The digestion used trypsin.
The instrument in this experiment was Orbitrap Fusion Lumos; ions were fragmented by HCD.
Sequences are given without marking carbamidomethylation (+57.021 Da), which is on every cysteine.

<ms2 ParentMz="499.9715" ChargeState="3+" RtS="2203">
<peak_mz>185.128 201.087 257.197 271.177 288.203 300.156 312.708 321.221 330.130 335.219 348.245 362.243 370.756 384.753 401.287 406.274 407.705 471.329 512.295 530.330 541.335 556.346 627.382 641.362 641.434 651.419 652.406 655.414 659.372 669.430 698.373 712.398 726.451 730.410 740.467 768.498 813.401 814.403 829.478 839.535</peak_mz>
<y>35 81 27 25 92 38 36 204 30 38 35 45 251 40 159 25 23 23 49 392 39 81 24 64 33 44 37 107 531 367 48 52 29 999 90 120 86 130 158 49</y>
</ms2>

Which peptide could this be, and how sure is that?
KKEIGLVAEELLR
ID confidence: confident, 99%

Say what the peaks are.
AE internal = 201.087, b2 = 257.197, y2-NH3 = 271.177, y2 = 288.203, EIG internal = 300.156, AEE internal = 330.130, b6^2 = 335.219, b7^2 = 384.753, y3 = 401.287, y4 = 530.330, b5 = 556.346, y5-H2O = 641.362, a6 = 641.434, b6-H2O = 651.419, b6-NH3 = 652.406, y5 = 659.372, b6 = 669.430, y6-H2O = 712.398, y6 = 730.410, b7 = 768.498, y7 = 829.478, b8 = 839.535

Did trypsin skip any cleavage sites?
2 left uncut: after K1 and K2.